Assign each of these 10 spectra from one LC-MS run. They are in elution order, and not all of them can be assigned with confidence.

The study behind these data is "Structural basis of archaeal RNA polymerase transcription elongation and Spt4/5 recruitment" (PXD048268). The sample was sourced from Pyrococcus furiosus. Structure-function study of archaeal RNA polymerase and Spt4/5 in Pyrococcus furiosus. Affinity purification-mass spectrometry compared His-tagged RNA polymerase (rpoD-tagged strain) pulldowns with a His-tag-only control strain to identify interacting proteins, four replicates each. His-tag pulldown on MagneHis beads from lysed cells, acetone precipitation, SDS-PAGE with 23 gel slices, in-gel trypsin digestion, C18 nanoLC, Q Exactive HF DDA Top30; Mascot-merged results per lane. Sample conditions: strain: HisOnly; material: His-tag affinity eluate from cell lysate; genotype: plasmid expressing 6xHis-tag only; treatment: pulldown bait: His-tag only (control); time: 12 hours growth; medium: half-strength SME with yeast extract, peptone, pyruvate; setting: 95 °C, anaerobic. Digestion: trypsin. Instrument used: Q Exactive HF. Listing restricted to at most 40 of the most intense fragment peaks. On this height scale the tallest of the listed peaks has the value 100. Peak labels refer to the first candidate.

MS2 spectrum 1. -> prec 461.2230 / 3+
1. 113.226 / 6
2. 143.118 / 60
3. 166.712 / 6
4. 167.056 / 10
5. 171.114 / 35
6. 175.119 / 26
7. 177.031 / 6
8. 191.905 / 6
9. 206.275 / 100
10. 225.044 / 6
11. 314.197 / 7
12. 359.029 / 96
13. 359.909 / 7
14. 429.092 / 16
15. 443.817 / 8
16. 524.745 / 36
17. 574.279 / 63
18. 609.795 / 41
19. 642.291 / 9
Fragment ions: none made
Candidate sequences: none found
Observed mass: 1380.647 Da

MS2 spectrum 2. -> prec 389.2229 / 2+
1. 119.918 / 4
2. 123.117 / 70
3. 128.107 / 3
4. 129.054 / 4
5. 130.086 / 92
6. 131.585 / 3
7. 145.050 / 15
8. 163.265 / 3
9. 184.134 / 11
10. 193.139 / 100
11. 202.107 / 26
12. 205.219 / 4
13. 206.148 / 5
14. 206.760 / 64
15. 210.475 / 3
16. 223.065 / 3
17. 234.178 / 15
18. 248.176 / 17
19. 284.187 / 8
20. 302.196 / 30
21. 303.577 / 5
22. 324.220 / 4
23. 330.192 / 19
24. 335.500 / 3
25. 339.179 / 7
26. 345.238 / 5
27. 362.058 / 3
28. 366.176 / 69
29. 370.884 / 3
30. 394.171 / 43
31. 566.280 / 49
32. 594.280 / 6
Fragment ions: none made
Candidate sequences: unassigned
Observed mass: 776.431 Da

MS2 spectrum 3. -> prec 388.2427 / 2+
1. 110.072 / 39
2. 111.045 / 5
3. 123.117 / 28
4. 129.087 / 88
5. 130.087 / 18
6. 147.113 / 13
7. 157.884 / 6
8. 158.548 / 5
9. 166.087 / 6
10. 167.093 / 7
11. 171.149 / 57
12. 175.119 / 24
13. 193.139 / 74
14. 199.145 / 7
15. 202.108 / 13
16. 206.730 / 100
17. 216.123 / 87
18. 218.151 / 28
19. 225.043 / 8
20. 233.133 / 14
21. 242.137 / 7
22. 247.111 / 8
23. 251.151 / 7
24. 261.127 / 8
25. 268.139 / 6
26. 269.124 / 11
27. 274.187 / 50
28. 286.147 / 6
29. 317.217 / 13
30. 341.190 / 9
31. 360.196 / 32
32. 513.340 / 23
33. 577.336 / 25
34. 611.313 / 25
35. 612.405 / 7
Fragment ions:
130.087 y1-NH3+
147.113 y1+
171.149 a2+
199.145 b2+
218.151 y2+
317.217 y3+
513.340 y5-CH4SO+
577.336 y5+
612.405 y6-CH4SO+
Candidate sequences:
1) VVM(+15.99)IVAK, 70%
Observed mass: 774.471 Da

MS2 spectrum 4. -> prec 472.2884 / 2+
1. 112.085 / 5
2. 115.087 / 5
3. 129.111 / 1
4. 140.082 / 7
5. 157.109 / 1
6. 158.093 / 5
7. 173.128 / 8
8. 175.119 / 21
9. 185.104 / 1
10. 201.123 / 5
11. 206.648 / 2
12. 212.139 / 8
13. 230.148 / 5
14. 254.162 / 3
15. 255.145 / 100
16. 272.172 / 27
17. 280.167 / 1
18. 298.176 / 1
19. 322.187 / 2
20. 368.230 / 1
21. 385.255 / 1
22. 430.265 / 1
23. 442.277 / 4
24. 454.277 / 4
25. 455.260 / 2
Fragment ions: none made
Candidate sequences: no reliable match
Observed mass: 942.562 Da

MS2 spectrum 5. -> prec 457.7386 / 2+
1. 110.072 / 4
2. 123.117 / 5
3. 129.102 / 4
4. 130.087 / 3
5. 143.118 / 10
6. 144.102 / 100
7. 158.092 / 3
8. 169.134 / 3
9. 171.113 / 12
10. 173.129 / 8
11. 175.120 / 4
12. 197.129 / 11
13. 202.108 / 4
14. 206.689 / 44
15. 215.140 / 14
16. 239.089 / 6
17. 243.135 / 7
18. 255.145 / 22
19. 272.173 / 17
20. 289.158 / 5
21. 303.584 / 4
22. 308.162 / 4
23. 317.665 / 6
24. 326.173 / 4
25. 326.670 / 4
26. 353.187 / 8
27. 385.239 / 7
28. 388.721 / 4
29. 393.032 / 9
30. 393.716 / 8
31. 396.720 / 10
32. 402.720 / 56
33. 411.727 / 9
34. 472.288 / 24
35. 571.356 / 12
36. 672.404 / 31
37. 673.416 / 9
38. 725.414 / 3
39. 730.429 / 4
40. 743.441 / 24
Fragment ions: none made
Candidate sequences: no confident match
Observed mass: 913.463 Da

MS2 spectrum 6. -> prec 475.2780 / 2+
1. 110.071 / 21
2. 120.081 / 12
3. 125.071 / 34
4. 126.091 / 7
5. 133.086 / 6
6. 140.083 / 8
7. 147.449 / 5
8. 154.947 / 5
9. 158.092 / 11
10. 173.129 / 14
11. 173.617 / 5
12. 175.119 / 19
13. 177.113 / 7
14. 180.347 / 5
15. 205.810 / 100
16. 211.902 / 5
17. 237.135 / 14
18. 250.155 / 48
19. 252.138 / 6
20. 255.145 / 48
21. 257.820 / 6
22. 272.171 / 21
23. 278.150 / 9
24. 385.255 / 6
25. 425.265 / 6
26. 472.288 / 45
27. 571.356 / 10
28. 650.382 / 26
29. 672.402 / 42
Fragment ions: none made
Candidate sequences: unknown
Observed mass: 948.541 Da

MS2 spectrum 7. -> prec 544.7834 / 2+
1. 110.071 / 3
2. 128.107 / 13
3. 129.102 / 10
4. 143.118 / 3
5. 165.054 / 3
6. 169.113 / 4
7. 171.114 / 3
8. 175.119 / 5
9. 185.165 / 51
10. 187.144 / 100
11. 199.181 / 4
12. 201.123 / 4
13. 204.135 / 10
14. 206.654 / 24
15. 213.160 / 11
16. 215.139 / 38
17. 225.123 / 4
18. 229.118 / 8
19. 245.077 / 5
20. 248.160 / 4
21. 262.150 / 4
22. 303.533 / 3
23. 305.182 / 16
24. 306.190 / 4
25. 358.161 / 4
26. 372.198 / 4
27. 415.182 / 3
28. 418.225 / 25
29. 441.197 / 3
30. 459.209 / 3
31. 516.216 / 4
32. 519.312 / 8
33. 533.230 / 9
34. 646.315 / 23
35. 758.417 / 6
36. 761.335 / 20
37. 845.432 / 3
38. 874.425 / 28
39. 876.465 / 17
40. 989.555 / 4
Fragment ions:
129.102 y1-H2O+
201.123 a2+
204.135 y2+
229.118 b2+
441.197 b4+
Candidate sequences:
1) VEPDIVTMGK, 25%
Observed mass: 1087.552 Da

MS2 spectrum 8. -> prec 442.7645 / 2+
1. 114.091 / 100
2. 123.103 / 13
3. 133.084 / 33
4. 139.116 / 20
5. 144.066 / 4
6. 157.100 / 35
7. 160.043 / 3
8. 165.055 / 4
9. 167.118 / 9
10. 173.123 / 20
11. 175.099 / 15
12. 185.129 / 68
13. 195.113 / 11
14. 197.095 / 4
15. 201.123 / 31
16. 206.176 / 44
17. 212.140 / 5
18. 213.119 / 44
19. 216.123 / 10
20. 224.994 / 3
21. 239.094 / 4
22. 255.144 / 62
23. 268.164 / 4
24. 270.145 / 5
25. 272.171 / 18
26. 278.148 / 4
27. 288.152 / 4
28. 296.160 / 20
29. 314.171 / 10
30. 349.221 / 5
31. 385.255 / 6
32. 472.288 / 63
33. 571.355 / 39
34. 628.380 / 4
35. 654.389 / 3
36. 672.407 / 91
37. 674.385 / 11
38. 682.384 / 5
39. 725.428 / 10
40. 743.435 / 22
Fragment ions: none made
Candidate sequences: unassigned
Observed mass: 883.514 Da

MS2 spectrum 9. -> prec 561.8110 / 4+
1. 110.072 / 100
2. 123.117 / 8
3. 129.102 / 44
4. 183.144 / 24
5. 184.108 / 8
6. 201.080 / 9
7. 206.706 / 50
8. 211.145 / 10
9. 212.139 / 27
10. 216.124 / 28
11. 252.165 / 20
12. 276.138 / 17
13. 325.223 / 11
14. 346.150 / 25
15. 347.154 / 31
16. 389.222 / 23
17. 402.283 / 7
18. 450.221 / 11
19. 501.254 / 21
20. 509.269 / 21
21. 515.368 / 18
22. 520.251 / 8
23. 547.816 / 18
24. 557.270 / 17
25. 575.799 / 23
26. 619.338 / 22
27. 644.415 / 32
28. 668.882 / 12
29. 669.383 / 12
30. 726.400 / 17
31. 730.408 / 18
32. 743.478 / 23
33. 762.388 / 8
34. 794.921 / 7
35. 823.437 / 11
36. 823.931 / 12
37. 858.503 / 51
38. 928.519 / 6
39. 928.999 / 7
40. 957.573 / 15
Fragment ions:
110.072 Imm-H
129.102 y1-H2O+
211.145 internal LP
212.139 b2-CH4SO+
276.138 b2+
325.223 b3-CH4SO+
389.222 b3+
402.283 y3+
501.254 b13+++
515.368 y4+
520.251 internal PLGHD
547.816 y9++
575.799 b10++
619.338 y16+++
644.415 y5+
668.882 y11++
669.383 y11++ 13C
726.400 y12++
743.478 y6+
794.921 y13++
823.437 y14++
858.503 y7+
957.573 y8+
Candidate sequences:
1) M(+15.99)KLPLGHDLEHVDVELVRK, 99%
Explained intensity: 64% | Observed mass: 2243.215 Da

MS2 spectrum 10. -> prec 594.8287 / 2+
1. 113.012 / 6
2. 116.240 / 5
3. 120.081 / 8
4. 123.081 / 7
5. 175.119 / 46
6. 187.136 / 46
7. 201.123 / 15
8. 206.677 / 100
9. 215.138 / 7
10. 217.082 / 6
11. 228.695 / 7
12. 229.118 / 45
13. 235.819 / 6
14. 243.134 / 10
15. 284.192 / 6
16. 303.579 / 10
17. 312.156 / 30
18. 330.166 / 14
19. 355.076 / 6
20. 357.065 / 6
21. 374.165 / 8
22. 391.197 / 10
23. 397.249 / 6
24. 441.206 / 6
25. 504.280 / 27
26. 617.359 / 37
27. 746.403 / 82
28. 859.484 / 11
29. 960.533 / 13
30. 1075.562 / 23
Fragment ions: none made
Candidate sequences: no peptide assigned
Observed mass: 1187.643 Da